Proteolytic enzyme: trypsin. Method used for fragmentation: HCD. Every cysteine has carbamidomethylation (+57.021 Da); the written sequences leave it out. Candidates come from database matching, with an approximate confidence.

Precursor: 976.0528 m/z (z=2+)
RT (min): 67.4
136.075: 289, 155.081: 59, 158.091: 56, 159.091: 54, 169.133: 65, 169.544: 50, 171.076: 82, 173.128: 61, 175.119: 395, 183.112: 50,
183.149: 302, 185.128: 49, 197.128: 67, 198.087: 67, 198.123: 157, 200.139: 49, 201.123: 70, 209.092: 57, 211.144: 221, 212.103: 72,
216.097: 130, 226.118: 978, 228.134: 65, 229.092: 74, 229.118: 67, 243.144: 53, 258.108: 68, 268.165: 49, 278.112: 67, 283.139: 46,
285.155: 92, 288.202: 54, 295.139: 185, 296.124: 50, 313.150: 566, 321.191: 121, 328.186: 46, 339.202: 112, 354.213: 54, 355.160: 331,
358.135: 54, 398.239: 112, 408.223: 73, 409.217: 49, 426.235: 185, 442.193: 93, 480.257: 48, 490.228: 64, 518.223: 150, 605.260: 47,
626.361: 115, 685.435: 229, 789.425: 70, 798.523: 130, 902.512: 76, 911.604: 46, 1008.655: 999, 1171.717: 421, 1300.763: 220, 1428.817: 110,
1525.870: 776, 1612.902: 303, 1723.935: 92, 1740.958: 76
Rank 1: LPQSPQEYPILGLNLLR
Probability correct: 99%
Other contenders: none in contention
Modifications: none | Molecular formula: C90H147N23O25 | Bond coverage: 12 of 16 | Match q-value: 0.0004 | Neutral mass: 1950.091 Da
Identified fragments: imm Y 136.075, y1-NH3+ 158.091, y1+ 175.119, a2+ 183.149, int QS-H2O 198.087, int PQ-CO 198.123, int LN-CO 200.139, b2+ 211.144, int QS 216.097, int PQ 226.118, int LN 228.134, int QE 258.108, int GLN 285.155, y2+ 288.202, int PQS-H2O 295.139, int PQS 313.150, b3-H2O+ 321.191, b3+ 339.202, int PQE 355.160, a4+ 398.239, b4-H2O+ 408.223, b4+ 426.235, int SPQE 442.193, int PQEY 518.223, y6+ 685.435, y7+ 798.523, y8+ 911.604, y9+ 1008.655, y10+ 1171.717, y11+ 1300.763, y12+ 1428.817, y13+ 1525.870, y14+ 1612.902, y15-NH3+ 1723.935, y15+ 1740.958